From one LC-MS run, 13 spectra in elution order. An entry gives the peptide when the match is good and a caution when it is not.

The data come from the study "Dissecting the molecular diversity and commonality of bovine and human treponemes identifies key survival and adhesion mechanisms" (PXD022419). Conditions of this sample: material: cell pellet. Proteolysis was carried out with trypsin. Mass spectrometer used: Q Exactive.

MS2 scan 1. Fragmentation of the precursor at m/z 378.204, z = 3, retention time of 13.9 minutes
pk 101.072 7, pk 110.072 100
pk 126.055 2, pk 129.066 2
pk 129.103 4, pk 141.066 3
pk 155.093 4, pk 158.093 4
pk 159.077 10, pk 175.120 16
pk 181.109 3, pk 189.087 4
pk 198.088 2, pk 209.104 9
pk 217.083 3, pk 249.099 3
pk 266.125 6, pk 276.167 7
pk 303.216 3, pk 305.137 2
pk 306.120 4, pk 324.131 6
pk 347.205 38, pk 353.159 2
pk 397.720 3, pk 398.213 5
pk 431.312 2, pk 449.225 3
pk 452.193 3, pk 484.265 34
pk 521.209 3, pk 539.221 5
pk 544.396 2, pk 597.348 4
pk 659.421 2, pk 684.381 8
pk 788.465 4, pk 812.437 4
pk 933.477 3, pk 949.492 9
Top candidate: GASEEDLKKR
Est. probability: 90%
Alternative assignments: none
Mods: none
Explained peaks: 101.072 [a2] | 129.066 [b2] | 158.093 [y1-NH3] | 175.120 [y1] | 198.088 [b3-H2O] | 303.216 [y2] | 431.312 [y3] | 544.396 [y4] | 659.421 [y5] | 788.465 [y6]
Probable co-eluting peptide: DAHQSLHATR, 3+, precursor 379.19. Ions: 276.167 [y2] | 324.131 [b3] | 347.205 [y3] | 452.193 [b4] | 484.265 [y4] | 539.221 [b5] | 597.348 [y5] | 684.381 [y6] | 812.437 [y7]

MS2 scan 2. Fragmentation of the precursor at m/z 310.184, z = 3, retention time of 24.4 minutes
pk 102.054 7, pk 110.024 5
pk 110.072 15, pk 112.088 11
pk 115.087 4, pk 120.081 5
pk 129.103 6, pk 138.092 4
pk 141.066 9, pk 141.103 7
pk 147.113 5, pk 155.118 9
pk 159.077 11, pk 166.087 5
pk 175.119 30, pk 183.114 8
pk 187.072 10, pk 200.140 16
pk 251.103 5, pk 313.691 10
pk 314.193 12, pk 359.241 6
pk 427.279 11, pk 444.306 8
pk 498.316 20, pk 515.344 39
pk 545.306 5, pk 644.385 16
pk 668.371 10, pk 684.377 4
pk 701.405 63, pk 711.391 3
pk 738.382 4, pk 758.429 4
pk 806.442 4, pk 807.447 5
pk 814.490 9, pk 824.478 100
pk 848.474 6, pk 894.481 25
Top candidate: NLGEALRR
Est. probability: 99%
Alternative assignments: none
Mods: none
Explained peaks: 102.054 [immonium E] | 112.088 [immonium R-NH3] | 159.077 [int. GE-CO] | 175.119 [y1] | 187.072 [int. GE] | 200.140 [a2] | 313.691 [y5-H2O^2] | 314.193 [y2-NH3] | 427.279 [y3-NH3] | 444.306 [y3] | 498.316 [y4-NH3] | 515.344 [y4] | 644.385 [y5] | 684.377 [y6-NH3] | 701.405 [y6] | 814.490 [y7]

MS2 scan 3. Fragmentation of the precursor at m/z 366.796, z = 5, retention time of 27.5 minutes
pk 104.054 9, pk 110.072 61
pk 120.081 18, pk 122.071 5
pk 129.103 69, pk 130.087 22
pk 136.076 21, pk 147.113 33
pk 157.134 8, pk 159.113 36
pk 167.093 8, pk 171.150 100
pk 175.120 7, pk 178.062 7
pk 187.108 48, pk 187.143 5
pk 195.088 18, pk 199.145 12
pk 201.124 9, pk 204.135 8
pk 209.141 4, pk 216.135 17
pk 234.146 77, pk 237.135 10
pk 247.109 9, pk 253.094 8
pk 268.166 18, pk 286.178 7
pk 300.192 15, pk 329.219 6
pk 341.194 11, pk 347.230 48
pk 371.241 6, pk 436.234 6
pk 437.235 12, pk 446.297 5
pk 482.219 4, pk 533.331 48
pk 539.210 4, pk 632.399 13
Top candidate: TKVHMNVGTIGHVDHGK
Est. probability: 90%
Alternative assignments: none
Mods: none
Explained peaks: 104.054 [immonium M] | 110.072 [immonium H] | 129.103 [y1-H2O] | 130.087 [y1-NH3] | 147.113 [y1] | 187.108 [y2-NH3] | 204.135 [y2] | 329.219 [b3] | 341.194 [y3] | 482.219 [int. VHMN]
Probable co-eluting peptide: VVSVLSK, 2+, precursor 366.24. Ions: 199.145 [b2] | 234.146 [y2] | 286.178 [b3] | 347.230 [y3] | 446.297 [y4] | 533.331 [y5] | 632.399 [y6]

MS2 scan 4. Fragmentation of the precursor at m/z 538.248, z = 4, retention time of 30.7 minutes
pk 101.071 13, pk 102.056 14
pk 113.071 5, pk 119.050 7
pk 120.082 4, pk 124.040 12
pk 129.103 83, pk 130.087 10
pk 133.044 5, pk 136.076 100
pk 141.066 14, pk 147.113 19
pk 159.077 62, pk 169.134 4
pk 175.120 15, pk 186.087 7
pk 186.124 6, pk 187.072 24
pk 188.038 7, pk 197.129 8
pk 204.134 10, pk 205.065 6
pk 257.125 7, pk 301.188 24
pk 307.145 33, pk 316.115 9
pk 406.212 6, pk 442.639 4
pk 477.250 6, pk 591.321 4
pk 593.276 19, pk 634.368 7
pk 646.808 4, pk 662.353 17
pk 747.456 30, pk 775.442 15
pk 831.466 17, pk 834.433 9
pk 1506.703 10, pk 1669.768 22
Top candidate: YGM[Oxidation]IYVDRDNEGKGTMER
Est. probability: 90%
Alternative assignments: none
Mods: oxidation on M3
Explained peaks: 102.056 [immonium E] | 136.076 [immonium Y] | 175.120 [y1] | 593.276 [y5] | 646.808 [y11^2] | 1506.703 [y13] | 1669.768 [y14]

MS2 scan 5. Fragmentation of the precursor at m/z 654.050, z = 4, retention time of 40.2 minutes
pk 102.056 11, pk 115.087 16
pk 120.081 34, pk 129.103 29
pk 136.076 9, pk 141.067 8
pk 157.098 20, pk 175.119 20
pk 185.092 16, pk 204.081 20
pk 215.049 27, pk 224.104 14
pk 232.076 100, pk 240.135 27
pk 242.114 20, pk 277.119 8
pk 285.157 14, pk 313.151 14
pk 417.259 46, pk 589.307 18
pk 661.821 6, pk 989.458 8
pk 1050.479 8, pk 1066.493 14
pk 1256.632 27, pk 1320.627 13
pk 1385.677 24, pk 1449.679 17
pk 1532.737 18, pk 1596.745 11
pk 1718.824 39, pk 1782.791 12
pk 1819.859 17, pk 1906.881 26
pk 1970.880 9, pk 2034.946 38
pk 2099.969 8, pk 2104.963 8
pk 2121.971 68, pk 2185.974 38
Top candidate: AC[Carbamidomethyl]VPSGASTGEFEALEM[Oxidation]RDGDKNR
Est. probability: 90%
Alternative assignments: none
Mods: carbamidomethylation on C2 and oxidation on M17
Explained peaks: 102.056 [immonium E] | 120.081 [immonium F] | 175.119 [y1] | 204.081 [a2] | 224.104 [int. PSG-H2O] | 232.076 [b2] | 242.114 [int. PSG] | 313.151 [int. PSGA] | 417.259 [y3] | 589.307 [y5] | 989.458 [y8-H2O] | 1256.632 [y11-CH4SO] | 1320.627 [y11] | 1385.677 [y12-CH4SO] | 1449.679 [y12] | 1596.745 [y13] | 1782.791 [y15] | 1819.859 [y16-CH4SO] | 1906.881 [y17-CH4SO] | 1970.880 [y17] | 2034.946 [y19-CH4SO] | 2121.971 [y20-CH4SO] | 2185.974 [y20]

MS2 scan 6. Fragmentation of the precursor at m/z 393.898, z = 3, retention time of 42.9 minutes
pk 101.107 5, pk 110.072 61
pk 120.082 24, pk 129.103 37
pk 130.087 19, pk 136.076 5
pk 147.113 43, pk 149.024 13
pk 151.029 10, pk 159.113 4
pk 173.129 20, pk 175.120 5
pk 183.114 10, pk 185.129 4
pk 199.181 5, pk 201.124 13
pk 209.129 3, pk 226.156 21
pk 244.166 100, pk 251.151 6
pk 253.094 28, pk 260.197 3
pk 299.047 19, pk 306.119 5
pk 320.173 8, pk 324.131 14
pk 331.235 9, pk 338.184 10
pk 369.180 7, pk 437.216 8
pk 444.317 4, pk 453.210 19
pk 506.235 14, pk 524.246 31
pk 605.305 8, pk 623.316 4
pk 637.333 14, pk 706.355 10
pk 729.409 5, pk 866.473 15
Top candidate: LSLHDAISVPK
Est. probability: 99%
Alternative assignments: none
Mods: none
Explained peaks: 101.107 [immonium K] | 110.072 [immonium H] | 129.103 [y1-H2O] | 130.087 [y1-NH3] | 147.113 [y1] | 173.129 [a2] | 183.114 [b2-H2O] | 185.129 [int. AI] | 201.124 [b2] | 226.156 [y2-H2O] | 244.166 [y2] | 251.151 [int. LH] | 253.094 [int. HD] | 320.173 [int. SLH-H2O] | 324.131 [int. HDA] | 338.184 [int. SLH] | 437.216 [int. LHDA] | 453.210 [int. SLHD] | 637.333 [b6] | 729.409 [y7] | 866.473 [y8]

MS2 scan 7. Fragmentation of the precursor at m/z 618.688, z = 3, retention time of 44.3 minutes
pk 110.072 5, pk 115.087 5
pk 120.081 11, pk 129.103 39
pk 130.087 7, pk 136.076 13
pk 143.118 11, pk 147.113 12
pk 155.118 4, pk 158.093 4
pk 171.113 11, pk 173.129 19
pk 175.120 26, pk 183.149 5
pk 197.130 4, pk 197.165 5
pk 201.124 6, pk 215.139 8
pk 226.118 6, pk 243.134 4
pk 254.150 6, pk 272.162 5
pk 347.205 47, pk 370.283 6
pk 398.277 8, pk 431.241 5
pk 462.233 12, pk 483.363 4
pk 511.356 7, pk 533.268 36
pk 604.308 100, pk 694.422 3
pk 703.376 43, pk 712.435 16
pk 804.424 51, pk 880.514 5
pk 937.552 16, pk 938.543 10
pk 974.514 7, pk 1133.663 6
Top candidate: KVAVIGSGPAGLTVAADTAR
Est. probability: 99%
Alternative assignments: none
Mods: none
Explained peaks: 143.118 [int. VA-CO] | 158.093 [y1-NH3] | 171.113 [int. VA] | 173.129 [int. TV-CO] | 175.120 [y1] | 197.130 [int. LT-H2O] | 201.124 [int. TV] | 215.139 [int. LT] | 226.118 [int. GPA] | 254.150 [int. GLT-H2O] | 272.162 [int. GLT] | 347.205 [y3] | 370.283 [a4] | 398.277 [b4] | 462.233 [y4] | 483.363 [a5] | 511.356 [b5] | 533.268 [y5] | 604.308 [y6] | 694.422 [b8-H2O] | 703.376 [y7] | 712.435 [b8] | 804.424 [y8] | 880.514 [b10] | 937.552 [b11] | 974.514 [y10] | 1133.663 [b13-H2O]

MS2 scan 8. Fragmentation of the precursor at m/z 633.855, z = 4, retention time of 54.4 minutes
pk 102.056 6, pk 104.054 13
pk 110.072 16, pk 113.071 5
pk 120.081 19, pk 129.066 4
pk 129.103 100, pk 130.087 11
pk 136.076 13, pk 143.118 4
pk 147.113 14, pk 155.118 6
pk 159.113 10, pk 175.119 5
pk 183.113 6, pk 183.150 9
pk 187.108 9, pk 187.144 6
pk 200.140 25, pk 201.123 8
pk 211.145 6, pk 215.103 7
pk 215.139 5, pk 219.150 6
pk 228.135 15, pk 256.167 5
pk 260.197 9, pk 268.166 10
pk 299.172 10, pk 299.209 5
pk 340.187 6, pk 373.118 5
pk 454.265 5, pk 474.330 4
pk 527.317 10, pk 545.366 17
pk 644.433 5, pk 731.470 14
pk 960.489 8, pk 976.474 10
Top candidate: AKVDLPIEVHTHATTGMSVATLIK
Est. probability: 90%
Alternative assignments: none
Mods: none
Explained peaks: 102.056 [immonium E] | 104.054 [immonium M] | 110.072 [immonium H] | 129.103 [y1-H2O] | 130.087 [y1-NH3] | 147.113 [y1] | 183.113 [b2-NH3] | 187.144 [y3^2] | 200.140 [b2] | 260.197 [y2] | 299.209 [b3] | 340.187 [int. PIE] | 474.330 [y4] | 527.317 [b5] | 545.366 [y5] | 644.433 [y6] | 731.470 [y7]

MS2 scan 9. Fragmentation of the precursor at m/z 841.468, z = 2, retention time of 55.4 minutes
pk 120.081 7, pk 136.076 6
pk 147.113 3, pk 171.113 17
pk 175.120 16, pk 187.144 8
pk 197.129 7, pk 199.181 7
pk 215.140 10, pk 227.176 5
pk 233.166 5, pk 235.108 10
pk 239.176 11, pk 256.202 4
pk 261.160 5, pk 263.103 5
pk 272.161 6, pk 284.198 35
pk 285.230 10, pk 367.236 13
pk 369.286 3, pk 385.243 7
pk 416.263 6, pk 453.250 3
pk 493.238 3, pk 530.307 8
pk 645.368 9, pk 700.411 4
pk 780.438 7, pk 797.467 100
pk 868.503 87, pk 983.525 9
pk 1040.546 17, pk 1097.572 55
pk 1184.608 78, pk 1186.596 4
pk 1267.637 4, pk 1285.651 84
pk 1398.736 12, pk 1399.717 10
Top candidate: IGILTSGGDAPGLNAGIR
Est. probability: 99%
Alternative assignments: none
Mods: none
Explained peaks: 171.113 [b2] | 175.120 [y1] | 187.144 [int. LT-CO] | 197.129 [int. LT-H2O] | 199.181 [int. IL-CO] | 215.140 [int. LT] | 227.176 [int. IL] | 256.202 [a3] | 284.198 [b3] | 385.243 [int. GILT] | 416.263 [y4] | 453.250 [int. PGLNA] | 530.307 [y5] | 700.411 [y7] | 780.438 [y8-NH3] | 797.467 [y8] | 868.503 [y9] | 983.525 [y10] | 1040.546 [y11] | 1097.572 [y12] | 1184.608 [y13] | 1267.637 [y14-H2O] | 1285.651 [y14] | 1398.736 [y15]

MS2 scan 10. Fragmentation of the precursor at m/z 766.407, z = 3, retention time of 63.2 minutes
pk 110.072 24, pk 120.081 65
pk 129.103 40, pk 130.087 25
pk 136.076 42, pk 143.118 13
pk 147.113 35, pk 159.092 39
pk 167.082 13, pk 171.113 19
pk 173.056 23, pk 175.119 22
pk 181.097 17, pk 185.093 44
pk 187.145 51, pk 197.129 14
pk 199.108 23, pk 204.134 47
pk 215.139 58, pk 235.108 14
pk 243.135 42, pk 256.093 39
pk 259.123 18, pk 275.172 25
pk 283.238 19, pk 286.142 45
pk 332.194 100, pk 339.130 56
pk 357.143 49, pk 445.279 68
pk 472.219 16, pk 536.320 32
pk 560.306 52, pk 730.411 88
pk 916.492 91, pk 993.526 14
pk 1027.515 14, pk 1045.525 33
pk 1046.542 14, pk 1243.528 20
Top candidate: LTGM[Oxidation]SFRVPTPTGSVVDLTFR
Est. probability: 60%
Alternative assignments: none
Explained peaks: 120.081 [immonium F] | 175.119 [y1] | 187.145 [a2] | 197.129 [b2-H2O] | 215.139 [b2] | 536.320 [y4] | 993.526 [y9]
Probable co-eluting peptide: GDTTLEWGIDLGAGK, 2+, precursor 766.89. Ions: 147.113 [y1] | 173.056 [b2] | 204.134 [y2] | 275.172 [y3] | 332.194 [y4] | 445.279 [y5] | 560.306 [y6] | 730.411 [y8] | 916.492 [y9] | 1045.525 [y10]

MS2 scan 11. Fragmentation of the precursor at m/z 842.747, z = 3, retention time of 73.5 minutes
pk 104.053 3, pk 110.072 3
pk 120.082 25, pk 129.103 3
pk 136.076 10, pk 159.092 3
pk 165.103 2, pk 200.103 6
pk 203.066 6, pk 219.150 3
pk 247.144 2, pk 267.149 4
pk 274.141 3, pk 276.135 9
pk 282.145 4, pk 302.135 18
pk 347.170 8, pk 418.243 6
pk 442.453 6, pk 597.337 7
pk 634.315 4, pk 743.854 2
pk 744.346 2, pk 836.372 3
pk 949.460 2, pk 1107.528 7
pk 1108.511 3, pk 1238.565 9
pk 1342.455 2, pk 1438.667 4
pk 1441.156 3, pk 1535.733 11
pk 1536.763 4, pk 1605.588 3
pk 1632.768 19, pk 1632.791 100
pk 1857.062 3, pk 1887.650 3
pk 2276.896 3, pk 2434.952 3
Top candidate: SDVFFQAVPPSIMSALSDTDRDK
Est. probability: 99%
Alternative assignments: none
Mods: none
Explained peaks: 104.053 [immonium M] | 120.082 [immonium F] | 129.103 [y1-H2O] | 200.103 [int. QA] | 203.066 [b2] | 219.150 [int. VF-CO] | 247.144 [int. VF] | 274.141 [a3] | 276.135 [int. FQ] | 282.145 [int. PPS] | 302.135 [b3] | 347.170 [int. FQA] | 418.243 [y3] | 634.315 [y5] | 836.372 [y7] | 949.460 [y8] | 1107.528 [y10] | 1238.565 [y11] | 1438.667 [y13] | 1535.733 [y14] | 1632.791 [y15]

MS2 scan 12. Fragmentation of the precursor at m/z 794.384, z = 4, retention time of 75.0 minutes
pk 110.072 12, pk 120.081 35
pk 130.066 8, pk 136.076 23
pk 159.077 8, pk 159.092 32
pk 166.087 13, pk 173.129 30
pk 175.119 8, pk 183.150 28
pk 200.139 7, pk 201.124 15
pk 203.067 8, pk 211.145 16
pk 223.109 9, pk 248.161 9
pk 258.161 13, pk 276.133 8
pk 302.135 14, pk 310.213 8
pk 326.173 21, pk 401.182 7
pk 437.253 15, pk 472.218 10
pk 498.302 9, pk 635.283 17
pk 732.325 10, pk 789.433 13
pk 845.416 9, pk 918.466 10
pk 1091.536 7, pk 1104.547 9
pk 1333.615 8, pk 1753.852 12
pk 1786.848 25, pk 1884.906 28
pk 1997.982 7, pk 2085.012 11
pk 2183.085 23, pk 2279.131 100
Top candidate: WVDAYPIVSIEDPLDQNDWEGYAHITK
Est. probability: 90%
Alternative assignments: none
Mods: none
Explained peaks: 110.072 [immonium H] | 136.076 [immonium Y] | 159.092 [immonium W] | 248.161 [y2] | 258.161 [a2] | 310.213 [int. PIV] | 326.173 [int. DPL] | 401.182 [b3] | 472.218 [b4] | 498.302 [y4] | 635.283 [b5] | 732.325 [b6] | 789.433 [y7] | 845.416 [b7] | 918.466 [y8] | 1104.547 [y9] | 1333.615 [y11] | 1786.848 [y15]
Probable co-eluting peptide: SDVFFQAVPPSIMSALSDTDRDKLDVYR, 4+, precursor 793.90. Ions: 175.119 [y1] | 203.067 [b2] | 302.135 [b3] | 437.253 [y3] | 1884.906 [y16] | 1997.982 [y17] | 2085.012 [y18] | 2279.131 [y20]

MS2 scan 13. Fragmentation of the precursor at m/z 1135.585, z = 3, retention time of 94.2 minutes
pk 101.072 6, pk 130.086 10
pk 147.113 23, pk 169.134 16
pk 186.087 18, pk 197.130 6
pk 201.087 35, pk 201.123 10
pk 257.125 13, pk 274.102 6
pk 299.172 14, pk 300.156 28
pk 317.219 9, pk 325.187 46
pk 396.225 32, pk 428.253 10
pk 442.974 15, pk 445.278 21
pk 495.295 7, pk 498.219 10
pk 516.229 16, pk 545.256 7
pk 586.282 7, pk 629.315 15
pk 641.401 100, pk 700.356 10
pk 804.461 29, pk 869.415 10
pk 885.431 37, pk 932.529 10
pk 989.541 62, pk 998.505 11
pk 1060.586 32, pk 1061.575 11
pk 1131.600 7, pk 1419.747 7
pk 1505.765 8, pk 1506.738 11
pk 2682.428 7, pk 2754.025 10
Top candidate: AEVTDIANAILDGTSAIMLSGETAAGQYPVQAVK
Est. probability: 99%
Alternative assignments: none
Mods: none
Explained peaks: 101.072 [immonium Q] | 130.086 [y1-NH3] | 147.113 [y1] | 169.134 [int. PV-CO] | 186.087 [int. AN] | 197.130 [int. PV] | 201.087 [b2] | 201.123 [int. VT] | 257.125 [int. ANA] | 274.102 [int. DGT] | 299.172 [int. IAN] | 300.156 [b3] | 317.219 [y3] | 325.187 [int. PVQ] | 396.225 [int. PVQA] | 428.253 [y4-NH3] | 445.278 [y4] | 495.295 [int. PVQAV] | 498.219 [b5-H2O] | 516.229 [b5] | 629.315 [b6] | 641.401 [y6] | 700.356 [b7] | 804.461 [y7] | 885.431 [b9] | 932.529 [y8] | 989.541 [y9] | 998.505 [b10] | 1060.586 [y10] | 1505.765 [y15]